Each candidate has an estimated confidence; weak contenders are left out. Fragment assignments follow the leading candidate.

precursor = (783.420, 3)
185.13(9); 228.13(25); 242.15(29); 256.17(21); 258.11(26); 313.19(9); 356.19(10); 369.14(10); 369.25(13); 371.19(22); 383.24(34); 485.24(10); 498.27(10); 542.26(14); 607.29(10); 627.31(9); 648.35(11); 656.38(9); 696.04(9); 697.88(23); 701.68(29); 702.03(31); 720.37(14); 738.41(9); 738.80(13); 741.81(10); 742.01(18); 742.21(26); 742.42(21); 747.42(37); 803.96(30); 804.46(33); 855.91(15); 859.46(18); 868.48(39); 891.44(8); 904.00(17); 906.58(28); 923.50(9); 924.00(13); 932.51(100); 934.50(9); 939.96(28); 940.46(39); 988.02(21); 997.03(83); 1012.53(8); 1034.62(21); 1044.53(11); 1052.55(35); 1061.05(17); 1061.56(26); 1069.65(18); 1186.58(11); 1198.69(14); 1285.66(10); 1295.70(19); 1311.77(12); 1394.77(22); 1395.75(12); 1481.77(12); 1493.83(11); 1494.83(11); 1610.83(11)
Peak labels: y3 +HVK (383.24), y4 +D (498.27), y9 (1034.62), y11 +C(+57.02)T (1295.70), y11 2+ (648.35), y12 +V (1394.77), y12 2+ (697.88), y13 +V (1493.83), y13 2+ (747.42), y14 2+ +I (803.96), y15 2+ +E (868.48), y16 2+ +A (904.00), y17 2+ +G (932.51), y18 2+ +E (997.03), y19 2+ +Q (1061.05), b2 +(+43.01)-AL (228.13), b3 +Q (356.19), b4 +E (485.24), b5 +G (542.26), y13-H2O 2+ (738.41), y17-H2O 2+ (923.50), y17-NH3 2+ (924.00), y18-H2O 2+ (988.02), y19-NH3 2+ (1052.55), int. LQ (242.15), int. QE (258.11), int. LQE (371.19), y14 2+ 13C (804.46), y19 2+ 13C (1061.56), y13 13C (1494.83)
Top candidate: (+43.01)-ALQEGAEIVVC(+57.02)TPGRLIDHVK (almost certain)
Chemical formula: C101H170N30O32S; Monoisotopic mass: 2347.2318 Da; Explained intensity: 59%; Order not fixed by the main ion series: A1-L2, C11-T12, P13-I17, H19-K21

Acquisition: Sampled organism(s): Homo sapiens. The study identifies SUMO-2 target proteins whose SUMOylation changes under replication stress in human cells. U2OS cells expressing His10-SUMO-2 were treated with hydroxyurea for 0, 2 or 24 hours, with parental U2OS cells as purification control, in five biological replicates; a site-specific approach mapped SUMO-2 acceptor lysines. The sample was digested using trypsin. Fragmentation by HCD.